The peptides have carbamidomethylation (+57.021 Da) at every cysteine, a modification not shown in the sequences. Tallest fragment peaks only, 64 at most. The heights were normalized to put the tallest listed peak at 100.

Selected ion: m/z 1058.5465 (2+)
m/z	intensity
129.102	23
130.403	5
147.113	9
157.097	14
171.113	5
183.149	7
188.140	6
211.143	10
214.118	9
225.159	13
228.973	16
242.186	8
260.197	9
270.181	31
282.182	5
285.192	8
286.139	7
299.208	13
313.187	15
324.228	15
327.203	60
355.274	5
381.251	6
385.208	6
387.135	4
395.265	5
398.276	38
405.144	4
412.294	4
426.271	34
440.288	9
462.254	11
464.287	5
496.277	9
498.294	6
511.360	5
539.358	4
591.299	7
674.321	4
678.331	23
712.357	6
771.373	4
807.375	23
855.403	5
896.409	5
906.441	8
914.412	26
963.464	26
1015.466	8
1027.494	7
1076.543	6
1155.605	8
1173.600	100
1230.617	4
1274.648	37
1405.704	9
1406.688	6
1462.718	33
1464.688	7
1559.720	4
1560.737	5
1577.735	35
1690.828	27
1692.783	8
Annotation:
147.11  y1 +K
260.20  y2 +I
462.25  y4 +SD
591.30  y5 +E
678.33  y6 +S
807.38  y7 +E
906.44  y8 +V
963.46  y9 +G
1076.54  y10 +L
1173.60  y11 +P
1274.65  y12 +T
1462.72  y14 +GM
1577.74  y15 +D
1690.83  y16 +I
157.10  b2 +GV
270.18  b3 +L
327.20  b4 +G
426.27  b5 +V
539.36  b6 +I
1559.72  y15-H2O
129.10  a2
242.19  a3
299.21  a4
398.28  a5
511.36  a6
171.11  internal-LG
183.15  internal-PL-CO
211.14  internal-PL
286.14  internal-IDG
385.21  internal-GVID
405.14  internal-DGMT
496.28  internal-PLGVE
1560.74  y15-H2O 13C
First choice: GVLGVIDGMTPLGVESESDIK
ID confidence: firm, 99%
Modified residues: none | Molecular formula: C91H154N22O33S | Theoretical neutral mass: 2115.0769 Da | Error: +0.7 ppm | Matched intensity: 72% | Observed mass: 2115.078 Da

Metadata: Experimental condition: organism: Metallosphaera javensis; material: whole cells; treatment: none (host monoculture). The digesting enzyme was trypsin. MS instrument: Orbitrap Exploris 480 | fragmentation: HCD.